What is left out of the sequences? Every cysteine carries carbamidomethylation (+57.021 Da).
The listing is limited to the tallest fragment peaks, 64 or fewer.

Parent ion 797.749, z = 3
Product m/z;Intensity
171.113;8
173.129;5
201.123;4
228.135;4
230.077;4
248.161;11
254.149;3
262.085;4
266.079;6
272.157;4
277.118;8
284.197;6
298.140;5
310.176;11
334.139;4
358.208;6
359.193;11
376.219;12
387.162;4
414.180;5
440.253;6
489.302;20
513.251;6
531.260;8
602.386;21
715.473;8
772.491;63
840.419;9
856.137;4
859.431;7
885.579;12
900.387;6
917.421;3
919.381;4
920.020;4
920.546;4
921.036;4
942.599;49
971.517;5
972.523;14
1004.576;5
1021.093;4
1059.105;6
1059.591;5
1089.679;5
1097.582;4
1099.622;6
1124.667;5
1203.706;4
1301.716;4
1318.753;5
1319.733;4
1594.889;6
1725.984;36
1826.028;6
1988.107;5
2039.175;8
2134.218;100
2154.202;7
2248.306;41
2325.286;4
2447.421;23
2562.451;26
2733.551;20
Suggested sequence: GLTCVSNNAGVDNFGLGLLLQTK, secure, 99%
Modifications: only the fixed ones
Theoretical neutral mass: 2390.2264 Da
Explained intensity: 41%
Cleavages seen: 15 of 22
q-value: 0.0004
Neutral mass: 2390.225 Da
Stretches of unproven order: G1-L2, C4-V5, S6-A9, G10-V11, T22-K23
Explained peaks: y7 772.49, y9 942.60, y5 602.39, y4 489.30, y3 376.22, y8 885.58, y3-NH3 359.19, y2 248.16, b2 171.11, b5 531.26, y6 715.47, b5-H2O 513.25, internal LGL 284.20, y3-H2O 358.21, b9-NH3 900.39, y19-H2O++ 971.52, b4-H2O 414.18, y12 1318.75, y10 1089.68, internal AGV 228.14, y11 1203.71, b3 272.16, y12-NH3 1301.72, internal SNNA 387.16, b9 917.42, b3-H2O 254.15

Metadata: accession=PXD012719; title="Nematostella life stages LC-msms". Source species: Nematostella vectensis. The proteins had been digested by trypsin. Which instrument? Q Exactive. Multiply charged fragments may be listed at their singly charged m/z, since the data were charge-deconvoluted.